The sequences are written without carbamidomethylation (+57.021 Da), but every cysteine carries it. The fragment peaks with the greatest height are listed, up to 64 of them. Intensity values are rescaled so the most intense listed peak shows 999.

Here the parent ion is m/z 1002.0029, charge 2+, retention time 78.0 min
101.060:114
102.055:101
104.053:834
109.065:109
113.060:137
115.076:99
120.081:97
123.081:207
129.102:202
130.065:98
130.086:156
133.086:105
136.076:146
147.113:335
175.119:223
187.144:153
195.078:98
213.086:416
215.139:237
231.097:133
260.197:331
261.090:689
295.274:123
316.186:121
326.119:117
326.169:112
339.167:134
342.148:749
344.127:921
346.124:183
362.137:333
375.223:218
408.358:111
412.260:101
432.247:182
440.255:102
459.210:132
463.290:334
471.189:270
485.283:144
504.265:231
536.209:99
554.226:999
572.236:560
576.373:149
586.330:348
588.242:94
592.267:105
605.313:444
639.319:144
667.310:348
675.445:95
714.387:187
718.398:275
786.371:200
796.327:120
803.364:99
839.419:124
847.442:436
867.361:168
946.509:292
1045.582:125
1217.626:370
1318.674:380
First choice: [-17.0265]-QVMETLTGDVVELTEDIK
Estimated confidence: very high
PTMs: cyclisation to pyroglutamate on the N-terminus
Chemical formula: C86H143N19O33S
Theoretical neutral mass: 2001.9816 Da
Precursor mass error: +4.8 ppm
Measured neutral mass: 2001.991 Da
Peaks accounted for: b5-H2O 554.23; MET-H2O internal 344.13; immonium M 104.05; b3 342.15; ME internal 261.09; b5 572.24; y5 605.31; y7 847.44; ET-H2O internal 213.09; y12 1318.67; y11 1217.63; b6-H2O 667.31; y1 147.11; MET internal 362.14; y2 260.20; y8 946.51; y6 718.40; b4 471.19; TL internal 215.14; y4 504.27; y3 375.22; y1-H2O 129.10; b7 786.37; TED internal 346.12; y1-NH3 130.09; TL-CO internal 187.14; ET internal 231.10; LTED internal 459.21; y9 1045.58; TLT internal 316.19; immonium E 102.06

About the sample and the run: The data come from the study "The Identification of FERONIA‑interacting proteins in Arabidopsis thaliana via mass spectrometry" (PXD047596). The sample is from Arabidopsis thaliana. The proteins had been digested by trypsin. Instrument and fragmentation method: Q Exactive HF-X, HCD.